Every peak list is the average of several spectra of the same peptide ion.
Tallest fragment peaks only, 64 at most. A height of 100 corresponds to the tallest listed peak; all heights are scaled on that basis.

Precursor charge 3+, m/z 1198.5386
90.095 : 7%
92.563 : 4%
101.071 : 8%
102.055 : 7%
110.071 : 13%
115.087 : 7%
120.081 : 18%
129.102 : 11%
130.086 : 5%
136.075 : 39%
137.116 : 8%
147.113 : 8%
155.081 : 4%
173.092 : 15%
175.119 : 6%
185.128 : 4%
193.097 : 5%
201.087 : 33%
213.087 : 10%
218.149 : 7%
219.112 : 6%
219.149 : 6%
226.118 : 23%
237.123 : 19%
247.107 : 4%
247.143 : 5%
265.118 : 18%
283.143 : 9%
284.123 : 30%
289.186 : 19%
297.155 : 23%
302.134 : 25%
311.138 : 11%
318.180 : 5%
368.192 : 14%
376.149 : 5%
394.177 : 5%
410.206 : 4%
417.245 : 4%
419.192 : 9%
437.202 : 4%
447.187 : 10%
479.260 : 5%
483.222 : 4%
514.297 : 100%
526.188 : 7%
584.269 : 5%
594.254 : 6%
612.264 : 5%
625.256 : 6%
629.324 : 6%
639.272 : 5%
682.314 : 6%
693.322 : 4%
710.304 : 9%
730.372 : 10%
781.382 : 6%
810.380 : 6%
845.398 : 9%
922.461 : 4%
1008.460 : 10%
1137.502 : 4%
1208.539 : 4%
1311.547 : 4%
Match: AETYFVALDDTGHVINSGYQTCAEYDTDPQAAK (90%)
Calculated monoisotopic mass: 3592.5940 Da
Matched intensity: 82%
Backbone bonds with an ion: 15 of 32
Species: Escherichia coli
What each peak is:
101.071: imm. Q
102.055: imm. E
110.071: imm. H
120.081: imm. F
129.102: y1-H2O
130.086: y1-NH3
136.075: imm. Y
147.113: y1
173.092: a2
185.128: internal AL
201.087: b2
213.087: internal DP
218.149: y2
219.149: internal FV-CO
226.118: internal PQ
237.123: internal TY-CO
247.107: internal TY-H2O
247.143: internal FV
265.118: internal TY
283.143: internal YF-CO
284.123: b3-H2O
289.186: y3
297.155: internal PQA
302.134: b3
311.138: internal YF
318.180: internal FVA
368.192: internal PQAA
410.206: internal YFV
417.245: y4
447.187: b4-H2O
514.297: y5
584.269: a5
594.254: b5-H2O
612.264: b5
629.324: y6
693.322: b6-H2O
730.372: y7
845.398: y8
1008.460: y9
1137.502: y10
1208.539: y11
1311.547: y12

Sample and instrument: Organism(s): Escherichia coli. Fragmentation | HCD.